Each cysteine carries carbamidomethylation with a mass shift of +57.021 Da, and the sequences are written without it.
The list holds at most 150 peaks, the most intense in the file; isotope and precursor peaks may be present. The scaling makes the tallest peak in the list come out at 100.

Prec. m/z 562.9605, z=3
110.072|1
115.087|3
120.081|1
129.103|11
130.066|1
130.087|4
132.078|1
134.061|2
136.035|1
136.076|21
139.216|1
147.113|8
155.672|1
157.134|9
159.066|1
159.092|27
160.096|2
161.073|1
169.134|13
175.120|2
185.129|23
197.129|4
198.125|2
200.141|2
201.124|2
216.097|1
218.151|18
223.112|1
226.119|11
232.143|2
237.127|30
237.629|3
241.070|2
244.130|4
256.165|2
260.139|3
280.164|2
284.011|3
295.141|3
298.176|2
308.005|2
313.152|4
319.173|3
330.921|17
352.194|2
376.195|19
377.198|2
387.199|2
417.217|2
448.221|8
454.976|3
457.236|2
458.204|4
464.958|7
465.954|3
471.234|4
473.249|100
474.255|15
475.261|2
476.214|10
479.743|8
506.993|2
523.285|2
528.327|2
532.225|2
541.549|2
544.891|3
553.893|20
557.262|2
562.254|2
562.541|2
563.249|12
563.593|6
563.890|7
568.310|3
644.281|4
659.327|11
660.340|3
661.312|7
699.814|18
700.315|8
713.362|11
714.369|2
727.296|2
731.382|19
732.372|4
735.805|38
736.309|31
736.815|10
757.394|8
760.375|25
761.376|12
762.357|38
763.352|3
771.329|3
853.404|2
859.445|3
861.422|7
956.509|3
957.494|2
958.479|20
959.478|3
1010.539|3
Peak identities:
y1 +R	175.120
y2 +G	232.143
y3 +S	319.173
y4 +G	376.195
y5 +P	473.249
y5 2+	237.127
y6 +W	659.327
y7 +T	760.375
y8 +V	859.445
y9 +P	956.509
b2 +LA	185.129
b3 +A	256.165
b6 +PQS	568.310
b7 +Y	731.382
b7-H2O	713.362
b10-H2O	1010.539
a2	157.134
internal PV-CO	169.134
internal PV	197.129
internal PQ-CO	198.125
internal VT	201.124
internal QS	216.097
internal PQ	226.119
internal PVT-H2O	280.164
internal PQS-H2O	295.141
internal PVT	298.176
internal PQS	313.152
internal PQSY	476.214
imm(Y)	136.076
imm(W)	159.092
imm(W) 13C	160.096
y5 2+ 13C	237.629
y4 13C	377.198
y5 13C	474.255
y5 13C2	475.261
b7-H2O 13C	714.369
y7 13C	761.376
Peptide matches:
#1 LAAPQSYPVTWPGSGR | 99%
Elemental formula: C77H115N21O22 | Theoretical neutral mass: 1685.8526 Da | Matched intensity: 50% | Cleavages seen: 12 of 15 | Organism: Homo sapiens | Residues the ladder does not order: L1-A2, P4-S6

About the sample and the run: Derived from Homo sapiens. The enzyme used for digestion was trypsin. Fragmentation | HCD.